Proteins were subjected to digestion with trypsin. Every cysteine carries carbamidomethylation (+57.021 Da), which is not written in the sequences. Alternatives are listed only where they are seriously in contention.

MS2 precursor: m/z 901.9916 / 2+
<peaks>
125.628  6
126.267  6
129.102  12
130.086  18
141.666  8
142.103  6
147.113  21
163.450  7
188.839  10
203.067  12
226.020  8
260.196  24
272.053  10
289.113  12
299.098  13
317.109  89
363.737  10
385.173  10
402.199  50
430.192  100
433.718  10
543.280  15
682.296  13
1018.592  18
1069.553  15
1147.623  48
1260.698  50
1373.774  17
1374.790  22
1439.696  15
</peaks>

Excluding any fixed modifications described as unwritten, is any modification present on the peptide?
No modifications to list.

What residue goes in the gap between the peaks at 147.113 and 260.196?
With a residue mass of 113.084, leucine or isoleucine (L/I) matches the gap of 113.083.

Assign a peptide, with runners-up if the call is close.
DSNIILETKDDSLVIK (confidence 99%)

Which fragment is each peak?
129.102 is y1-H2O, 130.086 is y1-NH3, 147.113 is y1, 203.067 is b2, 260.196 is y2, 289.113 is a3, 299.098 is b3-H2O, 317.109 is b3, 402.199 is a4, 430.192 is b4, 543.280 is b5, 1018.592 is y9, 1147.623 is y10, 1260.698 is y11, 1373.774 is y12, 1374.790 is y12 M+1